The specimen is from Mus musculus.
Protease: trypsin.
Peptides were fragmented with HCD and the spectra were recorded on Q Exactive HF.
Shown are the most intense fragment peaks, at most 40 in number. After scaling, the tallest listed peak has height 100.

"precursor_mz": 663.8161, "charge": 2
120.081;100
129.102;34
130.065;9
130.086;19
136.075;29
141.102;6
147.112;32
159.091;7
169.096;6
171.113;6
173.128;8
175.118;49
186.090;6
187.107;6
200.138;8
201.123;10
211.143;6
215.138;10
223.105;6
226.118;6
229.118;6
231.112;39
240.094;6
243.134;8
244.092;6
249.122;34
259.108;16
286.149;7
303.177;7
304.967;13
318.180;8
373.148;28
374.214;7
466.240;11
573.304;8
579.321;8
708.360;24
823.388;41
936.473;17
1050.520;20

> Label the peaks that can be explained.
  175.118 y1
  303.177 y2
  466.240 y3
  579.321 y4
  708.360 y5
  823.388 y6
  936.473 y7
  1050.520 y8
  286.149 y2-NH3
  259.108 b2-H2O
  373.148 b3-H2O
  249.122 a2
  201.123 internal LN(+0.98)-CO
  215.138 internal EL-CO
  229.118 internal LN(+0.98)
  243.134 internal EL
  120.081 imm F
  136.075 imm Y

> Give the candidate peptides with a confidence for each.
{"EFNLN(+0.98)ELYQR": 0.99}

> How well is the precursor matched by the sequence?
Against the calculated m/z of 663.8199, the error is -5.7 ppm.

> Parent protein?
Thioredoxin-related transmembrane protein 2 (Tmx2, Q9D710), residues 254 to 263.

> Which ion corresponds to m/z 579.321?
At m/z 579.321 the ion is y4, which denotes the last 4 residues (LYQR), charge 1+.